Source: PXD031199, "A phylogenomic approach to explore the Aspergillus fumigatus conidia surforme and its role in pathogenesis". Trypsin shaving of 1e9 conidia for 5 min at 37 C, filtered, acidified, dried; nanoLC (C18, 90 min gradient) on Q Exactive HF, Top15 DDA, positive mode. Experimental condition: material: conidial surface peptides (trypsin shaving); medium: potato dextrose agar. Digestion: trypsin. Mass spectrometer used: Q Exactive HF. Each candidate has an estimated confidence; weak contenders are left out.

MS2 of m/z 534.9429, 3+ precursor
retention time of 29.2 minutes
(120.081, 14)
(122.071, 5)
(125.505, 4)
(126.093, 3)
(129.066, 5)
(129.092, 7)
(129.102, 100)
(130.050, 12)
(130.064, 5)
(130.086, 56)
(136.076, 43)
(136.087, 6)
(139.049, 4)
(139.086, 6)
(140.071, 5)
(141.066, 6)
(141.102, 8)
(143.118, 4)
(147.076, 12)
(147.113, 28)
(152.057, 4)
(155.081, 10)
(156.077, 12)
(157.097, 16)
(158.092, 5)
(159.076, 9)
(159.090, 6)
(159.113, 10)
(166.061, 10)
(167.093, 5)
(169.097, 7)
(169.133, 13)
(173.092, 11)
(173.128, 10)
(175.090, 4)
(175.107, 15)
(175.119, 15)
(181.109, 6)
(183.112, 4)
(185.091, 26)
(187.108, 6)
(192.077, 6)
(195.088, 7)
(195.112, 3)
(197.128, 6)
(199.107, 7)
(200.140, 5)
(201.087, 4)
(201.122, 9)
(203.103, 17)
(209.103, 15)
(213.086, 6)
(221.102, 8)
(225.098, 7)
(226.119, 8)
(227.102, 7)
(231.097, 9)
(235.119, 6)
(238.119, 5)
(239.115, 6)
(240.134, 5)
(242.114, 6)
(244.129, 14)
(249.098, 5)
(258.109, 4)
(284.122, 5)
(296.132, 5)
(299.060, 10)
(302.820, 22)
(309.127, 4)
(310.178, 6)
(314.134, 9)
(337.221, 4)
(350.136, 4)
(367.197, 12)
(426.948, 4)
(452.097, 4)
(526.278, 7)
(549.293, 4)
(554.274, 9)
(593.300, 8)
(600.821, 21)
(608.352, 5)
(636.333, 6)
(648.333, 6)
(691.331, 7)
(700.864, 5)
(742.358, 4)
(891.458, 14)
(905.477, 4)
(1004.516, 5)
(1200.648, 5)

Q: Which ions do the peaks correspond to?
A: 147.113: y1 +K, 310.178: y2 +Y, 367.197: y3 +G, 593.300: y5 +PE, 1004.516: y9, 1200.648: y11 +PV, 600.821: y11++, 636.333: y12++ +A, 700.864: y13++ +E, 203.103: b2 +TT, 129.102: y1-H2O, 130.086: y1-NH3, 147.076: y2-NH3++, 185.091: b2-H2O, 314.134: b3-H2O, 905.477: b9-H2O, 175.107: a2, 284.122: int PEG, 350.136: int EGY, 608.352: int PVARPS, 136.076: Imm-Y

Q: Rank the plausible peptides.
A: TTEAPVARPSPEGYK (0.99)